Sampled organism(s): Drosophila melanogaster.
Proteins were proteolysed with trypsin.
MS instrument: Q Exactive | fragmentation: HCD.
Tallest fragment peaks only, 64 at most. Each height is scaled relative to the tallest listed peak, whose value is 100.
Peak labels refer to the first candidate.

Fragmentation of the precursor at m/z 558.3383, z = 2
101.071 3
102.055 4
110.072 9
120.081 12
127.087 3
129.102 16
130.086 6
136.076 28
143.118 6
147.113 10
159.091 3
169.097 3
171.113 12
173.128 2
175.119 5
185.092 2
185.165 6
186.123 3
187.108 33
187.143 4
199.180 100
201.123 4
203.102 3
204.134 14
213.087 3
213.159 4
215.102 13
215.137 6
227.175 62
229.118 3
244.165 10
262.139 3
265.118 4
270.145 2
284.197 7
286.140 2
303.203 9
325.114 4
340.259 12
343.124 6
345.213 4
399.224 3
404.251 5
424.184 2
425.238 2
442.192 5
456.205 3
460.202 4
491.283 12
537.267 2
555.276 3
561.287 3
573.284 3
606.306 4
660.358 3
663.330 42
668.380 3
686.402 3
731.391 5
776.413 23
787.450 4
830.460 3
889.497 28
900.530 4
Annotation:
mz,ion
199.180,a2
227.175,b2
663.330,y7
187.108,y2-NH3
889.497,y9
776.413,y8
129.102,y1-H2O
204.134,y2
171.113,int. IG
491.283,y5
340.259,b3
147.113,y1
303.203,y3
284.197,int. LIG
143.118,int. IG-CO
130.086,y1-NH3
404.251,y4
606.306,y6
201.123,int. TV
186.123,y2-H2O
399.224,int. LIGD
173.128,int. TV-CO
286.140,int. IGD
Top candidate: LILIGDSTVGK
Probability: 0.99
Mods: none | Formula: C50H90N12O16 | Monoisotopic mass: 1114.6598 Da | Error: +2.0 ppm | Matched intensity: 68% | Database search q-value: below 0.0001 | Protein: RE37651p (Rab39, Q8SYS5) | Residues: 12-22 | Order not fixed by the main ion series: none